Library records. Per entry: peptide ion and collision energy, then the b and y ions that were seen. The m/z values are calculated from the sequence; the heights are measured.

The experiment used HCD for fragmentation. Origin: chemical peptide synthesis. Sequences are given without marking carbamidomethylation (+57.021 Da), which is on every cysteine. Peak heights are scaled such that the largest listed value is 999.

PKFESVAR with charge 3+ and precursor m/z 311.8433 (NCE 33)
(173.116, 20) "y3++",
(175.119, 629) "y1",
(226.155, 140) "b2",
(246.156, 999) "y2",
(281.153, 10) "y5++",
(345.224, 300) "y3",
(373.223, 70) "b3",
(432.257, 250) "y4",
(561.299, 70) "y5",
(708.367, 70) "y6"

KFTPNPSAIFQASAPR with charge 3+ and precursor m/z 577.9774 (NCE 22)
(175.119, 38) "y1",
(251.143, 38) "y5++",
(272.172, 245) "y2",
(276.171, 19) "b2",
(315.172, 94) "y6++",
(343.209, 264) "y3",
(377.218, 94) "b3",
(386.703, 75) "b7++",
(388.706, 358) "y7++",
(422.222, 75) "b8++",
(430.241, 773) "y4",
(445.248, 75) "y8++",
(478.764, 320) "b9++",
(480.767, 19) "y9++",
(501.278, 999) "y5",
(524.283, 75) "y10++",
(552.298, 320) "b10++",
(572.809, 113) "y11++",
(588.314, 189) "b5",
(616.327, 283) "b11++",
(629.337, 773) "y6",
(651.846, 339) "b12++",
(678.357, 57) "y13++",
(685.367, 584) "b6",
(695.362, 94) "b13++",
(772.399, 38) "b7",
(776.405, 547) "y7",
(779.407, 57) "b15++",
(802.415, 19) "y15++",
(843.436, 641) "b8",
(889.489, 113) "y8",
(956.520, 735) "b9",
(960.526, 94) "y9",
(1103.588, 132) "b10"

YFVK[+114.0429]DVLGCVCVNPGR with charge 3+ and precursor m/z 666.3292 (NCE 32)
(165.100, 30) "y3++",
(175.119, 160) "y1",
(232.140, 40) "y2",
(311.139, 669) "b2",
(329.193, 729) "y3",
(351.671, 140) "y6++",
(410.207, 80) "b3",
(443.236, 899) "y4",
(481.221, 40) "y8++",
(542.305, 809) "y5",
(652.345, 70) "b4",
(767.372, 120) "b5",
(794.390, 160) "y13++",
(801.404, 769) "y7",
(843.924, 100) "y14++",
(866.441, 230) "b6",
(961.434, 350) "y8",
(979.525, 140) "b7",
(1018.456, 999) "y9",
(1036.546, 80) "b8",
(1131.540, 320) "y10",
(1196.577, 120) "b9",
(1230.608, 120) "y11",
(1295.645, 40) "b10",
(1345.635, 170) "y12"

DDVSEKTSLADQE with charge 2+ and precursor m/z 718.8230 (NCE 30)
(148.060, 500) "y1",
(231.061, 999) "b2",
(276.119, 500) "y2",
(330.130, 669) "b3",
(391.146, 310) "y3",
(417.162, 220) "b4",
(446.225, 60) "y8++",
(462.183, 130) "y4",
(488.235, 90) "b9++",
(546.204, 100) "b5",
(575.267, 110) "y5",
(581.267, 50) "b11++",
(674.299, 80) "b6",
(775.347, 230) "b7",
(862.379, 240) "b8",
(891.442, 180) "y8",
(975.463, 290) "b9",
(1020.484, 160) "y9",
(1046.500, 260) "b10",
(1107.516, 500) "y10",
(1161.527, 470) "b11"

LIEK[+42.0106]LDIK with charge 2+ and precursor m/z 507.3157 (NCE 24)
(147.113, 40) "y1",
(227.175, 280) "b2",
(260.197, 120) "y2",
(356.218, 30) "b3",
(375.224, 40) "y3",
(394.232, 40) "y6++",
(450.774, 90) "y7++",
(488.308, 50) "y4",
(526.324, 40) "b4",
(639.408, 20) "b5",
(658.413, 120) "y5",
(754.435, 60) "b6",
(787.456, 999) "y6",
(867.519, 10) "b7",
(900.540, 120) "y7"

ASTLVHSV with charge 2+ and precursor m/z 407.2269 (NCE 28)
(118.086, 310) "y1",
(159.076, 490) "b2",
(205.118, 200) "y2",
(260.124, 50) "b3",
(277.668, 180) "y5++",
(328.192, 140) "y6++",
(342.177, 999) "y3",
(441.246, 909) "y4",
(554.330, 899) "y5",
(655.377, 729) "y6",
(742.409, 250) "y7"

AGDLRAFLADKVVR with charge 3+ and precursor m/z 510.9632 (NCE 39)
(129.066, 140) "b2",
(175.119, 619) "y1",
(244.093, 110) "b3",
(251.179, 140) "y4++",
(274.187, 380) "y2",
(292.661, 30) "b6++",
(308.692, 130) "y5++",
(344.211, 120) "y6++",
(366.195, 50) "b7++",
(373.256, 829) "y3",
(400.753, 40) "y7++",
(474.287, 20) "y8++",
(501.351, 999) "y4",
(509.806, 20) "y9++",
(513.278, 210) "b5",
(584.315, 260) "b6",
(587.856, 60) "y10++",
(616.378, 789) "y5",
(629.351, 20) "b12++",
(644.398, 799) "y11++",
(687.415, 759) "y6",
(701.912, 190) "y12++",
(730.423, 410) "y13++",
(731.383, 749) "b7",
(800.499, 150) "y7",
(844.468, 280) "b8",
(915.505, 80) "b9",
(947.567, 50) "y8",
(1018.604, 80) "y9",
(1030.532, 130) "b10"

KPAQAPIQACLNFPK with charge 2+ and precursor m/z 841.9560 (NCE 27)
(147.113, 70) "y1",
(226.155, 320) "b2",
(244.166, 869) "y2",
(297.192, 120) "b3",
(391.234, 220) "y3",
(425.251, 90) "b4",
(453.264, 20) "b9++",
(496.288, 490) "b5",
(505.277, 110) "y4",
(533.279, 50) "b10++",
(589.821, 70) "b11++",
(593.341, 20) "b6",
(594.316, 90) "y10++",
(618.361, 50) "y5",
(629.834, 30) "y11++",
(646.843, 110) "b12++",
(693.864, 20) "y12++",
(706.425, 60) "b7",
(720.377, 210) "b13++",
(729.382, 10) "y13++",
(768.903, 20) "b14++",
(777.909, 460) "y14++",
(778.392, 220) "y6",
(834.483, 90) "b8",
(849.429, 120) "y7",
(905.520, 100) "b9",
(977.487, 90) "y8",
(1065.551, 80) "b10",
(1090.571, 30) "y9",
(1178.635, 90) "b11",
(1187.624, 999) "y10",
(1258.661, 330) "y11",
(1292.678, 190) "b12",
(1386.720, 150) "y12",
(1439.746, 509) "b13",
(1457.757, 210) "y13",
(1554.810, 110) "y14"

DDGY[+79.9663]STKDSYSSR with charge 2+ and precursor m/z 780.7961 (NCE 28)
(175.119, 30) "y1",
(231.061, 20) "b2",
(262.151, 20) "y2",
(288.083, 90) "b3",
(349.183, 90) "y3",
(512.246, 70) "y4",
(515.744, 60) "y9++",
(531.112, 160) "b4",
(599.278, 270) "y5",
(637.258, 80) "y10++",
(665.769, 999) "y11++",
(714.305, 390) "y6",
(723.283, 450) "y12++",
(842.400, 150) "y7",
(847.287, 20) "b7",
(943.448, 130) "y8",
(962.314, 150) "b8",
(1030.480, 280) "y9",
(1212.409, 20) "b10"

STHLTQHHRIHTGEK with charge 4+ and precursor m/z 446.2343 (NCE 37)
(147.113, 919) "y1",
(167.092, 170) "y3++",
(189.087, 290) "b2",
(220.119, 40) "b4++",
(276.155, 150) "y2",
(286.145, 40) "y5++",
(326.146, 669) "b3",
(326.514, 50) "y8+++",
(333.177, 539) "y3",
(342.687, 110) "y6++",
(372.200, 120) "y9+++",
(420.738, 160) "y7++",
(434.225, 829) "y4",
(439.230, 290) "b4",
(448.569, 130) "y11+++",
(483.920, 30) "b12+++",
(486.264, 190) "y12+++",
(489.267, 999) "y8++",
(531.950, 170) "y13+++",
(540.278, 370) "b5",
(549.781, 160) "b9++",
(557.797, 470) "y9++",
(571.283, 240) "y5",
(621.826, 110) "y10++",
(668.336, 60) "b6",
(672.350, 529) "y11++",
(684.367, 170) "y6",
(728.892, 200) "y12++",
(840.469, 200) "y7",
(977.528, 250) "y8",
(1114.586, 100) "y9"

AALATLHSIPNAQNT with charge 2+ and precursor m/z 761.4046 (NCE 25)
(120.066, 20) "y1",
(143.081, 20) "b2",
(234.108, 300) "y2",
(256.166, 90) "b3",
(327.203, 50) "b4",
(362.167, 130) "y3",
(428.250, 30) "b5",
(433.204, 50) "y4",
(488.285, 10) "b10++",
(541.334, 30) "b6",
(545.306, 40) "b11++",
(547.247, 20) "y5",
(580.825, 110) "b12++",
(644.300, 999) "y6",
(644.854, 80) "b13++",
(678.393, 130) "b7",
(701.875, 140) "b14++",
(765.425, 180) "b8",
(878.509, 999) "b9",
(975.562, 40) "b10",
(981.475, 20) "y9",
(1089.605, 130) "b11",
(1094.559, 10) "y10",
(1160.642, 260) "b12",
(1195.607, 40) "y11",
(1266.644, 20) "y12",
(1288.701, 330) "b13"

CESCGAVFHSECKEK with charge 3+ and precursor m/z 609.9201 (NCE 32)
(147.113, 110) "y1",
(276.155, 80) "y2",
(290.081, 350) "b2",
(377.113, 150) "b3",
(404.250, 40) "y3",
(459.211, 110) "y7++",
(532.745, 110) "y8++",
(564.281, 120) "y4",
(582.279, 130) "y9++",
(617.798, 50) "y10++",
(646.309, 400) "y11++",
(665.202, 40) "b6",
(693.324, 60) "y5",
(726.324, 290) "y12++",
(769.840, 999) "y13++",
(780.356, 320) "y6",
(834.361, 160) "y14++",
(917.415, 260) "y7",
(1064.483, 250) "y8",
(1135.430, 10) "b10",
(1163.551, 60) "y9",
(1291.610, 40) "y11"